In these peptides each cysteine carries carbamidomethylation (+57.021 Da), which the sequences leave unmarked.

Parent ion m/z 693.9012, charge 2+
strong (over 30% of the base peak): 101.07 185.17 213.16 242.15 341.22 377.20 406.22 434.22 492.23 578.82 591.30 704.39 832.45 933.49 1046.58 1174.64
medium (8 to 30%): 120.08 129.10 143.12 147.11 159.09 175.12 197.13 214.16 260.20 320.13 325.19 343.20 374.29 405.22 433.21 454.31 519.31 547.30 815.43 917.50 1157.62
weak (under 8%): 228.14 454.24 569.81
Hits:
1. VIQLTQLVDAMR (99%)
Chemical formula: C60H107N17O18S | Calculated mass: 1385.7701 Da | Mass error: +12.8 ppm | Share of listed intensity explained: 74%
Fragment ions: 101.07 imm Q | 175.12 y1 | 185.17 a2 | 213.16 b2 | 214.16 internal-IQ-CO | 242.15 internal-IQ | 325.19 internal-QLT-H2O | 341.22 b3 | 343.20 internal-QLT | 377.20 y3 | 454.31 b4 | 492.23 y4 | 578.82 y10-H2O²⁺ | 591.30 y5 | 704.39 y6 | 815.43 y7-NH3 | 832.45 y7 | 933.49 y8 | 1046.58 y9 | 1157.62 y10-NH3 | 1174.64 y10

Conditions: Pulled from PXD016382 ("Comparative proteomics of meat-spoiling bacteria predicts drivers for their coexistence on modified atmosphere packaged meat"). Enzyme used for proteolysis: trypsin. Acquisition: HCD on Q Exactive HF-X.